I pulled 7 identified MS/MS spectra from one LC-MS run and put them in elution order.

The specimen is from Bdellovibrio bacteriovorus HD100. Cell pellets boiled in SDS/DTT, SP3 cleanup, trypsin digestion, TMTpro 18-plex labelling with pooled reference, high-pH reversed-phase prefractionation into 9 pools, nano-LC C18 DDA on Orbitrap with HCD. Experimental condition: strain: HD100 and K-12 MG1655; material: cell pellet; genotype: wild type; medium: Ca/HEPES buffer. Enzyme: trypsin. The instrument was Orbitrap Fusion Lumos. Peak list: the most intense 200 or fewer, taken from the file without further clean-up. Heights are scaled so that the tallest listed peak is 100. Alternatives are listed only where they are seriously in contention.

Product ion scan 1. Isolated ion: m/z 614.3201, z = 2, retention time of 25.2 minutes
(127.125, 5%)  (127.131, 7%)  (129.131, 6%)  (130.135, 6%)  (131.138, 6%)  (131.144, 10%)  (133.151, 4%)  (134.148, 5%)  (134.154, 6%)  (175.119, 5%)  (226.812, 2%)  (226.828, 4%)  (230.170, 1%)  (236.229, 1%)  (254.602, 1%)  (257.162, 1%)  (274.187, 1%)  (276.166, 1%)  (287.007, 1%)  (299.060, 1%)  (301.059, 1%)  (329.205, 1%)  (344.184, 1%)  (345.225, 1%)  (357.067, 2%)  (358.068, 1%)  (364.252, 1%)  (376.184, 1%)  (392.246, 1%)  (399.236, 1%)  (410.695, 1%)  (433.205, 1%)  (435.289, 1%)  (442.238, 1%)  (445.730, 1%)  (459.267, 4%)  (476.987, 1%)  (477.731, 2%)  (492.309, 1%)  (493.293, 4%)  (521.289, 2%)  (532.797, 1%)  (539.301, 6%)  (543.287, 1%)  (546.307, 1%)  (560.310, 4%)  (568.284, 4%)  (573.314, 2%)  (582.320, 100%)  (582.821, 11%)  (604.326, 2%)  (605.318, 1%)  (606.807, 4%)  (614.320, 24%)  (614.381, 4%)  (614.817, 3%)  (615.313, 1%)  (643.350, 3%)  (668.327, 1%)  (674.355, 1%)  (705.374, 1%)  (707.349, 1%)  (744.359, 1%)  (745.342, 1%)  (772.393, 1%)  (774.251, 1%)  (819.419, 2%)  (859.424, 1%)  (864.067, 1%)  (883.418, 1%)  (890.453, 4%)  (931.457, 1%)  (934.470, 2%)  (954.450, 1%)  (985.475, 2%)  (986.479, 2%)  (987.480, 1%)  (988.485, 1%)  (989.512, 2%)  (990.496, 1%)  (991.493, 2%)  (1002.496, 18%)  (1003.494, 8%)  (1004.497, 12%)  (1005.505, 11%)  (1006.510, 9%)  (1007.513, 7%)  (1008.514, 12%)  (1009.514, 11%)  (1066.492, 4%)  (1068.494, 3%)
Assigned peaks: parent-CH4SO^2 (582.320); parent^2 (614.320); parent-CH4SO^2 isotope (582.821); tag reporter (131.144); tag reporter (127.131); tag reporter (130.135); tag reporter (134.154); tag reporter (131.138); tag reporter (129.131); tag reporter (127.125); tag reporter (134.148); y1 (175.119); b6-CH4SO (890.453); tag reporter (133.151); y4 (459.267); a2 (493.293); y5 (560.310); y6-CH4SO (643.350); parent^2 isotope (614.817); b2 (521.289); b5-CH4SO (819.419); b3-CH4SO (604.326); y5-NH3 (543.287); b6 (954.450); b4-CH4SO (705.374); b1 (392.246); a1 (364.252); y7-CH4SO (772.393); b3 (668.327); parent-H2O^2 (605.318); y3 (345.225); y6 (707.349); y2-NH3 (257.162); b5 (883.418); y4-NH3 (442.238); parent^2 2nd isotope (615.313); y2 (274.187)
Putative IDs:
1. [TMTpro]-SEM[Oxidation]TNAVR, probability 90%
Error: +0.5 ppm; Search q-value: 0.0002

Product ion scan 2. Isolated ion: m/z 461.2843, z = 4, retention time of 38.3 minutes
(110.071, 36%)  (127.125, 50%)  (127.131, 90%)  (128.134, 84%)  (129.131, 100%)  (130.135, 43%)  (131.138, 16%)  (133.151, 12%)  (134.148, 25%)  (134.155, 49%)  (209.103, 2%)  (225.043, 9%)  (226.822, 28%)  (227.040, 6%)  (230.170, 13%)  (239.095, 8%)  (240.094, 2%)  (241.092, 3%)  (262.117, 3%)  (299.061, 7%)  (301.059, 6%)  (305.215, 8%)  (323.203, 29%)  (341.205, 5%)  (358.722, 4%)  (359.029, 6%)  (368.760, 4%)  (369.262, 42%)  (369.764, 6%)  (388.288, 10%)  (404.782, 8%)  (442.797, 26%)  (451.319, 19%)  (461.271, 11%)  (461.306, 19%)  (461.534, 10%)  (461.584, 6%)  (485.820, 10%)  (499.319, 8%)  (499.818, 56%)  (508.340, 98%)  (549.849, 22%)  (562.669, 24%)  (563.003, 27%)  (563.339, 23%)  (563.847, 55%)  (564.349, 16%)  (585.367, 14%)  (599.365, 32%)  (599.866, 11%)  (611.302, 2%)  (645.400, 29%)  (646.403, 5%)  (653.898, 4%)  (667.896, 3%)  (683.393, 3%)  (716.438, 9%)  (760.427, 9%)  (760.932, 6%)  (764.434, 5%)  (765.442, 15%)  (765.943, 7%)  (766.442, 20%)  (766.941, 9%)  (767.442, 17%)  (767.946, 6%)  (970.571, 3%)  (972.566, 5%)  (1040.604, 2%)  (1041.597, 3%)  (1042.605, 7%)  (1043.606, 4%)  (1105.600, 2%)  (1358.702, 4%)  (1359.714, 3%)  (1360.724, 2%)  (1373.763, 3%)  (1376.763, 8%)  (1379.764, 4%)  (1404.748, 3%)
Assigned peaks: tag reporter (129.131); y2 (508.340); tag reporter (127.131); tag reporter (128.134); b3^2 (499.818); b4^2 (563.847); tag reporter (127.125); tag reporter (134.155); tag reporter (130.135); b1^2 (369.262); imm H (110.071); b5^2 (599.365); y3 (645.400); y3^2 (323.203); b2^2 (442.797); tag reporter (134.148); y1 (451.319); tag reporter (131.138); b4^2 isotope (564.349); tag reporter (133.151); b5^2 isotope (599.866); y4 (716.438); intact tag (305.215); b1^2 isotope (369.764); y3 isotope (646.403); y4^2 (358.722); internal FN (262.117); b6^2 (667.896); internal AH (209.103); y7 (1105.600)
Putative IDs:
1. [TMTpro]-K[TMTpro]FNQAHGK[TMTpro], probability 99%
Error: -0.7 ppm; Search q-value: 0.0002

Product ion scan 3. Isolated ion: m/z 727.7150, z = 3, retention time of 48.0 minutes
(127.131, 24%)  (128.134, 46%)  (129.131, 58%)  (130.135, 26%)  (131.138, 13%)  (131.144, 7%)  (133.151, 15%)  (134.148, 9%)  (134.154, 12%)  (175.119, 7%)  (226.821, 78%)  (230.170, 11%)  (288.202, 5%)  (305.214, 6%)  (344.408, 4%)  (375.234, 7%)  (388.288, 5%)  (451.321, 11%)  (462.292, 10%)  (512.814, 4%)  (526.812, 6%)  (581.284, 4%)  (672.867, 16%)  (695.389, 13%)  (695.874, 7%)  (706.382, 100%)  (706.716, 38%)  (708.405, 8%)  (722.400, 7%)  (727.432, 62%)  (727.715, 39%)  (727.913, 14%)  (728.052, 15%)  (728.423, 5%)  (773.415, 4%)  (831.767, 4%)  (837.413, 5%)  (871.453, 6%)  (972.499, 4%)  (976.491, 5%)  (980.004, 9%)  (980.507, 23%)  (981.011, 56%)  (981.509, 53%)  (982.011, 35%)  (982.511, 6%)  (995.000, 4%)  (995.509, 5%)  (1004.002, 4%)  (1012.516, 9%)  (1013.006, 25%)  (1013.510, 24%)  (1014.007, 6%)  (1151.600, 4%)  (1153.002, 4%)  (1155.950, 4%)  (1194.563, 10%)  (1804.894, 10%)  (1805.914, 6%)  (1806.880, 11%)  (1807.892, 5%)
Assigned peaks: parent-CH4SO^3 (706.382); tag reporter (129.131); tag reporter (128.134); parent^3 (727.715); parent-CH4SO^3 isotope (706.716); tag reporter (130.135); tag reporter (127.131); b6^2 (672.867); tag reporter (133.151); parent^3 isotope (728.052); tag reporter (131.138); tag reporter (134.154); b10 (1806.880); y10-CH4SO (1194.563); b3^2 (462.292); tag reporter (134.148); y1 (175.119); tag reporter (131.144); b7^2 (722.400); y3 (375.234); b4^2 (526.812); intact tag (305.214); y7 (837.413); b10 isotope (1807.892); b12-H2O^2 isotope (995.509); y2 (288.202); b12-H2O^2 (995.000); y7-CH4SO (773.415); b12^2 (1004.002)
Putative IDs:
1. [TMTpro]-AK[TMTpro]DEYEVM[Oxidation]SESIR, probability 99%
Error: -2.2 ppm; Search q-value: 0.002

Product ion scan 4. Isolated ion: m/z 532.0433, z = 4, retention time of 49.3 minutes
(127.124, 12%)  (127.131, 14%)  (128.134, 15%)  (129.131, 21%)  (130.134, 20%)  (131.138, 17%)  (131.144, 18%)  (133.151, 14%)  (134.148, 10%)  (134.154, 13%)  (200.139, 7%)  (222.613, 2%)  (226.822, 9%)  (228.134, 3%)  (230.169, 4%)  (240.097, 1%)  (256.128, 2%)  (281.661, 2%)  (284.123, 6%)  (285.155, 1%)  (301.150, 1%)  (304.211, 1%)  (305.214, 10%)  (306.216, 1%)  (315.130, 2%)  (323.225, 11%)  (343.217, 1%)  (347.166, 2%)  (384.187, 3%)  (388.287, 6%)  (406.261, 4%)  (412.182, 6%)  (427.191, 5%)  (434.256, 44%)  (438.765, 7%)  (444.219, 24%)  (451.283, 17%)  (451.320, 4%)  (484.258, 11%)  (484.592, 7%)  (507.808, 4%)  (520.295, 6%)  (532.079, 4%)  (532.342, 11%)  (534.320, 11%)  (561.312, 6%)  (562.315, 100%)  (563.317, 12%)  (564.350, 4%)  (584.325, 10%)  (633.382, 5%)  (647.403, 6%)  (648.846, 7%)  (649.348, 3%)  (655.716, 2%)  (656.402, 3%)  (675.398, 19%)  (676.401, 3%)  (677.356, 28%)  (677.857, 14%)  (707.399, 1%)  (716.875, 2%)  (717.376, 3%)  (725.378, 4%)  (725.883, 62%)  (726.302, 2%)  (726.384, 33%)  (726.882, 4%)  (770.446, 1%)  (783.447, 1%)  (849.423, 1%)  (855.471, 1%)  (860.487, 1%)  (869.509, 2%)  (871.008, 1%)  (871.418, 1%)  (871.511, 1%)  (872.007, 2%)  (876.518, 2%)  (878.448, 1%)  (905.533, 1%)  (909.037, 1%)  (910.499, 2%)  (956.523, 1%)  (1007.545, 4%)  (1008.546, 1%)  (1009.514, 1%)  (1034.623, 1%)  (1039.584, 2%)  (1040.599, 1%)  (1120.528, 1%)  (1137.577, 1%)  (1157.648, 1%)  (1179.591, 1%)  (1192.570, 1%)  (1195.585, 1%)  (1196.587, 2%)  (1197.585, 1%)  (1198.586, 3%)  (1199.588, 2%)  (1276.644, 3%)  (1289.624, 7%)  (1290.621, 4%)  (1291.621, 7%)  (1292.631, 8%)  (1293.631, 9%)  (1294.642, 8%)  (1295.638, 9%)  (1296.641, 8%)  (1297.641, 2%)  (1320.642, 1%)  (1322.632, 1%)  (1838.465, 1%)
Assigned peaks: b2 (562.315); y10^2 (725.883); b1 (434.256); y10^2 isotope (726.384); y9^2 (677.356); y4 (444.219); tag reporter (129.131); tag reporter (130.134); b3 (675.398); tag reporter (131.144); tag reporter (131.138); tag reporter (128.134); tag reporter (127.131); tag reporter (133.151); y9^2 isotope (677.857); tag reporter (134.154); b2 isotope (563.317); tag reporter (127.124); a2 (534.320); y10^3 (484.258); tag reporter (134.148); intact tag (305.214); y7^2 (584.325); y8^2 (648.846); y5^2 (438.765); y10^3 isotope (484.592); y6^2 (520.295); a3 (647.403); internal PGE (284.123); internal PGEQ (412.182); y4-NH3 (427.191); internal PGEQYK[TMTpro] (1007.545); a1 (406.261); y10^2 2nd isotope (726.882); b3 isotope (676.401); y10-NH3^2 (717.376); y8^2 isotope (649.348); y10-H2O^2 (716.875); y3 (347.166); y4^2 (222.613); y5 (876.518); internal GEQ (315.130); y6 (1039.584); internal PGEQYK[TMTpro] isotope (1008.546); intact tag isotope (306.216)
Putative IDs:
1. [TMTpro]-EQIPGEQYK[TMTpro]PGDR, probability 99%
Error: -0.9 ppm; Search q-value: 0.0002

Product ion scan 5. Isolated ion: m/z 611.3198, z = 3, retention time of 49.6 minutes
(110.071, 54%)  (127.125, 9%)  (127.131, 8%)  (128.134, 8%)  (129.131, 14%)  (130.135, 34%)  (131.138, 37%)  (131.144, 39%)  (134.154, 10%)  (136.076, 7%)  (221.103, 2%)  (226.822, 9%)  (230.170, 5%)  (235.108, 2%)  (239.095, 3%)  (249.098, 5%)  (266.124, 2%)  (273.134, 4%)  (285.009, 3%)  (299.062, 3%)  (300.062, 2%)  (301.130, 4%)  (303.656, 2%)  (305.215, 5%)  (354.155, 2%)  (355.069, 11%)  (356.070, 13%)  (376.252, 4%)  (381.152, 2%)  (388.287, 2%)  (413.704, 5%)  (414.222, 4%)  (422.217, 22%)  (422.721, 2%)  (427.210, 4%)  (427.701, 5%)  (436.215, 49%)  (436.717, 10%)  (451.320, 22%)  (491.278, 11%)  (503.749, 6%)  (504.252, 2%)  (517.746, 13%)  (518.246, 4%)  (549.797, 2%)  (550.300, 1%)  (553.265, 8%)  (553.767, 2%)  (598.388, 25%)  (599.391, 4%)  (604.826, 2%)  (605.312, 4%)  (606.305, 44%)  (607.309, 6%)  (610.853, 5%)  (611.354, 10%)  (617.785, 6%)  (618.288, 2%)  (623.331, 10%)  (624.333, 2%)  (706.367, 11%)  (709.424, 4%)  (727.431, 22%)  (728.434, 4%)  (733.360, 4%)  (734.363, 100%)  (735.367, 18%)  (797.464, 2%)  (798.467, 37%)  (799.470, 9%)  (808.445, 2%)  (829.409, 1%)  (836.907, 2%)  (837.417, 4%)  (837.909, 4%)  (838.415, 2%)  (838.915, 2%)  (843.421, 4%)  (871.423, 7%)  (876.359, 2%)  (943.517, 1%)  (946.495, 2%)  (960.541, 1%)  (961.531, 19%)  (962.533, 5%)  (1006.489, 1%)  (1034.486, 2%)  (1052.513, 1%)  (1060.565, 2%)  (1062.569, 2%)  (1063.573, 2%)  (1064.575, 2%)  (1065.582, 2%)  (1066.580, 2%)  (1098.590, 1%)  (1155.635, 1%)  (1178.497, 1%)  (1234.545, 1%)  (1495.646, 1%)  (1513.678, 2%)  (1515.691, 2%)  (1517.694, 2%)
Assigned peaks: b4 (734.363); imm H (110.071); b5^2 (436.215); b3 (606.305); tag reporter (131.144); tag reporter (131.138); y4 (798.467); tag reporter (130.135); y2 (598.388); y1 (451.320); y3 (727.431); y5 (961.531); b4 isotope (735.367); tag reporter (129.131); b6^2 (517.746); a4 (706.367); b2 (491.278); b5^2 isotope (436.717); tag reporter (134.154); tag reporter (127.125); y4 isotope (799.470); b7^2 (553.265); tag reporter (128.134); tag reporter (127.131); b5 (871.423); imm Y (136.076); b8^2 (617.785); b3 isotope (607.309); b5-NH3^2 (427.701); y5 isotope (962.533); intact tag (305.215); parent-H2O^3 (605.312); b5-H2O^2 (427.210); internal HY (301.130); b1 (376.252); y3-H2O (709.424); internal HY-CO (273.134); b6^2 isotope (518.246); y2 isotope (599.391); y3 isotope (728.434); internal QH (266.124); internal YA (235.108); y7-H2O^2 (604.826); b7^2 isotope (553.767); b8^2 isotope (618.288); internal DQH (381.152); y6^2 (549.797); b6 (1034.486); y6^2 isotope (550.300); y6 (1098.590); a6 (1006.489); y5-H2O (943.517)
Putative IDs:
1. [TMTpro]-ADDQHYAEFK[TMTpro], probability 99%
Error: -1.2 ppm; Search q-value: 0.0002

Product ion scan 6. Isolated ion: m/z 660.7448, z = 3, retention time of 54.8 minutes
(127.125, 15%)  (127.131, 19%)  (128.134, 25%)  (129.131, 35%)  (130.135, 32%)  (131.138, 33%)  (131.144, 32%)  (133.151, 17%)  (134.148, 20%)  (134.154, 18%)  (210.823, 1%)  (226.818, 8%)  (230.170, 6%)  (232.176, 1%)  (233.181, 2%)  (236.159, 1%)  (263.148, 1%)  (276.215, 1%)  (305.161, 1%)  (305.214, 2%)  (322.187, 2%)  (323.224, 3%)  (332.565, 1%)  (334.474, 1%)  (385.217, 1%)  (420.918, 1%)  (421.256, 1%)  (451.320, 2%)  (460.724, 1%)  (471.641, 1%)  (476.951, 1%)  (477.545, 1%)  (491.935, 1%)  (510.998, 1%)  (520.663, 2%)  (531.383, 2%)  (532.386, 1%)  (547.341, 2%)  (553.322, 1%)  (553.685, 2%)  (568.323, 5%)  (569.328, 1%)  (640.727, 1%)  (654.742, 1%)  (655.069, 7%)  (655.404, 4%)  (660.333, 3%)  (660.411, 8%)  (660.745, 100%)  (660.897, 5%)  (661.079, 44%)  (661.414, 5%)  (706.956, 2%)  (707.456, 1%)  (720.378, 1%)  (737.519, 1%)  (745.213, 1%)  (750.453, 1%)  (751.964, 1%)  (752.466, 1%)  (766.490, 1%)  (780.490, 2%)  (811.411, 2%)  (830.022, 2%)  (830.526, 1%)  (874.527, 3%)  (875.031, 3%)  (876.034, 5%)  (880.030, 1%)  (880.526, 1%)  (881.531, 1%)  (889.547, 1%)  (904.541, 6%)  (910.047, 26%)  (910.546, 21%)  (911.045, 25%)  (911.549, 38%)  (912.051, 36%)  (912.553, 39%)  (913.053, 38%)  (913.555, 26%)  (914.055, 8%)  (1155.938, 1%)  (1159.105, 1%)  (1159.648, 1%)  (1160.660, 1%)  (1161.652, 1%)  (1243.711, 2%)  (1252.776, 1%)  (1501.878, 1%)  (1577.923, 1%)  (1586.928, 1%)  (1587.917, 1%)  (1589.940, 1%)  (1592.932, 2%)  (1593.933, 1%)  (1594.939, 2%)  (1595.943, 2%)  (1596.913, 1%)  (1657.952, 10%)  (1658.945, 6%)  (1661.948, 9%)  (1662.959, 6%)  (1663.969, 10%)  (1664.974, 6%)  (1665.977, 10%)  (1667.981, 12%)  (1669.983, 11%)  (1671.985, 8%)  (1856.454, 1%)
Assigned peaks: parent^3 (660.745); parent^3 isotope (661.079); tag reporter (129.131); tag reporter (131.138); tag reporter (130.135); tag reporter (131.144); tag reporter (128.134); tag reporter (134.148); tag reporter (127.131); tag reporter (134.154); tag reporter (133.151); tag reporter (127.125); parent-NH3^3 (655.069); y4 (568.323); parent^3 2nd isotope (661.414); parent-NH3^3 isotope (655.404); b5^2 (780.490); y6 (811.411); b6^2 (830.022); y2 (322.187); b4^2 (706.956); y7 (1243.711); intact tag (305.214); b1 (737.519); parent-H2O^3 (654.742); y4 isotope (569.328); y3 (421.256); b6^2 isotope (830.526); b4^2 isotope (707.456); y2-NH3 (305.161)
Putative IDs:
1. [TMTpro]-K[TMTpro]K[TMTpro]NEFVFR, probability 90%
Error: -0.6 ppm; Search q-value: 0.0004

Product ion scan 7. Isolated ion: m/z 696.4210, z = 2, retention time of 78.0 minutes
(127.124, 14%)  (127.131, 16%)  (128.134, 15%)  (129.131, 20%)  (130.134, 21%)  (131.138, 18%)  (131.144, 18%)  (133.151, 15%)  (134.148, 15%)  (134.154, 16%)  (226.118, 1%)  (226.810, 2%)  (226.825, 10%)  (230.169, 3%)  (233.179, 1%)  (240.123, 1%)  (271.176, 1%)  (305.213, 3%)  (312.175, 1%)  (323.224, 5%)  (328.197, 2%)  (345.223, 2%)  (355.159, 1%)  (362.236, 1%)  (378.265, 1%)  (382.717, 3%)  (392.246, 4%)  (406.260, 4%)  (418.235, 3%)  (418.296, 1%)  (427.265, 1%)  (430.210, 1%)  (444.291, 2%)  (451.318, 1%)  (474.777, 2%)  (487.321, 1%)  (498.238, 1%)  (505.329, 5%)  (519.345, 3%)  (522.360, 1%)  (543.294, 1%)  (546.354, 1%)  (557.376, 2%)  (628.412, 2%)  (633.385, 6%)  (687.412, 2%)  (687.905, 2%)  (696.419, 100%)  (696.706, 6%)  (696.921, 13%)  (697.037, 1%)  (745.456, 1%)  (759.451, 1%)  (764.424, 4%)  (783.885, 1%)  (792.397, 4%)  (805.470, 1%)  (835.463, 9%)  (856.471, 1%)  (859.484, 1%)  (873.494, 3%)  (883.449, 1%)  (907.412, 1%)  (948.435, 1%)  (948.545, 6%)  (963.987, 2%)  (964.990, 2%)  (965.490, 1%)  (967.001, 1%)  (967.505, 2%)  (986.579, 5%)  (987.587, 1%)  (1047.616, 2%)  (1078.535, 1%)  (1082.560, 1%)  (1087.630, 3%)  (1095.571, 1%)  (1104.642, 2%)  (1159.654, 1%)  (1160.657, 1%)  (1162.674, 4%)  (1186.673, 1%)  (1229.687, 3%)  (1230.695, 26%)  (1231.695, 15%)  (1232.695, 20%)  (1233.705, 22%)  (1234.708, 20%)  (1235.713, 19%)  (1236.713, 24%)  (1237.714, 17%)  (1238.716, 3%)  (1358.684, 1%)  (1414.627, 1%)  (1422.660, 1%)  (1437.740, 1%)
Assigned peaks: parent^2 (696.419); tag reporter (130.134); tag reporter (129.131); tag reporter (131.144); tag reporter (131.138); tag reporter (134.154); tag reporter (127.131); tag reporter (134.148); tag reporter (128.134); tag reporter (133.151); tag reporter (127.124); parent^2 isotope (696.921); b5 (835.463); b3 (633.385); b6 (948.545); y9 (986.579); b4 (764.424); b1 (406.260); y8 (873.494); intact tag (305.213); b2 (519.345); b7 (1047.616); parent-NH3^2 (687.905); parent-H2O^2 (687.412); y3 (345.223); y3-NH3 (328.197); y4 (444.291); y5 (557.376); b8 (1104.642); y6 (628.412); internal LNMA (430.210); y7 (759.451); y2-NH3 (271.176); y8-NH3 (856.471); y9 isotope (987.587); y4-NH3 (427.265); a1 (378.265)
Putative IDs:
1. [TMTpro]-TLNMALVGIR, probability 99%
Error: -1.2 ppm; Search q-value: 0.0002